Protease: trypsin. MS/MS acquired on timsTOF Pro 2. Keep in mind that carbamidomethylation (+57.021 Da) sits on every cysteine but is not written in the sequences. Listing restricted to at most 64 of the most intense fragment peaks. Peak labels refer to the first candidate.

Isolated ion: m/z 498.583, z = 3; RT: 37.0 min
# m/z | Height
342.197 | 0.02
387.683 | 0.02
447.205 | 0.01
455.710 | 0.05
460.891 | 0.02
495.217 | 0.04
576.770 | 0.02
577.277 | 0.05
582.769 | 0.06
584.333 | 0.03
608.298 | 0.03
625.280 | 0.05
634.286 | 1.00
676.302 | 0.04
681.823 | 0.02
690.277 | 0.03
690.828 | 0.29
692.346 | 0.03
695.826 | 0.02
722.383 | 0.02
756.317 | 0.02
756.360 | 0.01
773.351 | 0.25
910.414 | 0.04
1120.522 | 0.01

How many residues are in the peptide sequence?
The peptide has 12 residues.

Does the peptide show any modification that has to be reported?
None to report.

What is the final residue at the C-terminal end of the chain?
Arginine, i.e. R.

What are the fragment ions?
[(676.302, "y5"), (773.351, "y6"), (910.414, "y7"), (455.710, "y7^2"), (576.770, "y9^2"), (634.286, "y10^2"), (690.828, "y11^2"), (460.891, "y11^3"), (342.197, "b3"), (584.333, "b5"), (625.280, "y10-18^2"), (681.823, "y11-18^2"), (495.217, "internal-DLEH")]

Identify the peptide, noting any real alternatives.
LIDLEHPEAWDR - 99%